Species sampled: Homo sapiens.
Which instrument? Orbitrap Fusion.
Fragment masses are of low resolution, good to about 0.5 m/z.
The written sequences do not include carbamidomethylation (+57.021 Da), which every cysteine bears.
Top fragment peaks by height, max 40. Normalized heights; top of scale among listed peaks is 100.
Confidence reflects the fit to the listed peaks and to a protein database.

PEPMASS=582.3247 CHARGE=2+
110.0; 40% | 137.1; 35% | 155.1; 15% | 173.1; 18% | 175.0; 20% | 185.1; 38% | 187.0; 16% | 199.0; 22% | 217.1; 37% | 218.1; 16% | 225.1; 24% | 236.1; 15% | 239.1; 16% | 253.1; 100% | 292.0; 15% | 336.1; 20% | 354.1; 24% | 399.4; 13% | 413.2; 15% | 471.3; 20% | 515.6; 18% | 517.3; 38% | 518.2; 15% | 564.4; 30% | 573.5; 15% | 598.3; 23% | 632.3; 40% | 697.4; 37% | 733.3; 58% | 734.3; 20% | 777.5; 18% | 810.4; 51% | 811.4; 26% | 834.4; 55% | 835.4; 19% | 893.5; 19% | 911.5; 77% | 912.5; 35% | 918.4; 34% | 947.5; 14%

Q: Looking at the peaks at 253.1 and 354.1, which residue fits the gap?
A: Between the peaks lies a gap of 101.0, matching threonine (T), for which the residue mass is 101.0.

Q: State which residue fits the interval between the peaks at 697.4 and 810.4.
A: Gap: 113.0 | Match: leucine or isoleucine (L/I) | Residue mass: 113.1

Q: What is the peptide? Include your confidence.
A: DHTLVQTIAR(+10.01)
Match confidence: very strong, 99%

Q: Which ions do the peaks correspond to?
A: 185.1 = y1, 598.3 = y5, 697.4 = y6, 810.4 = y7, 911.5 = y8, 253.1 = b2, 354.1 = b3, 239.1 = y2-NH3, 893.5 = y8-H2O, 236.1 = b2-NH3, 336.1 = b3-H2O, 777.5 = b7-H2O, 225.1 = a2, 573.5 = precursor-H2O++, 110.0 = imm. H, 811.4 = y7 isotope, 912.5 = y8 isotope